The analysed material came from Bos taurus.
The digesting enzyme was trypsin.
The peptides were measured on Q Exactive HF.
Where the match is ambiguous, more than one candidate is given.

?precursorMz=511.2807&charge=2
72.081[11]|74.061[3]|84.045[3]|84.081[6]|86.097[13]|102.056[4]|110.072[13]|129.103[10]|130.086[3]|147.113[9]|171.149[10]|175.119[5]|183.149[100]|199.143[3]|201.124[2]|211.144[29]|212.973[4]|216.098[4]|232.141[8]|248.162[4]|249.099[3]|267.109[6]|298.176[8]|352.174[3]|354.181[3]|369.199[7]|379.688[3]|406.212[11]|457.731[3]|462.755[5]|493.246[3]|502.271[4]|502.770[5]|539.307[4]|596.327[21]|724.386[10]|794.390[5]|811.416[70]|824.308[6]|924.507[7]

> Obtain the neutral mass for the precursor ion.
Take the m/z, subtract 1.00728, multiply what remains by 2, and you get 1020.547 Da.

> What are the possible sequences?
PISQGGIHGR - 99%

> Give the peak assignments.
84.045 → immonium Q-NH3
86.097 → immonium L/I
110.072 → immonium H
175.119 → y1
183.149 → a2
201.124 → int(IS)
211.144 → b2
216.098 → int(SQ)
232.141 → y2
298.176 → b3
352.174 → y3-NH3
354.181 → y7-NH3^2+
369.199 → y3
406.212 → y8^2+
462.755 → y9^2+
502.271 → p-H2O^2+
502.770 → p-NH3^2+
539.307 → y5
596.327 → y6
724.386 → y7
794.390 → y8-NH3
811.416 → y8
924.507 → y9

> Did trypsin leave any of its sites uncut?
No missed sites.

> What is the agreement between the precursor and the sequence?
The calculated m/z equals 511.2805; accordingly, the error equals +0.4 ppm.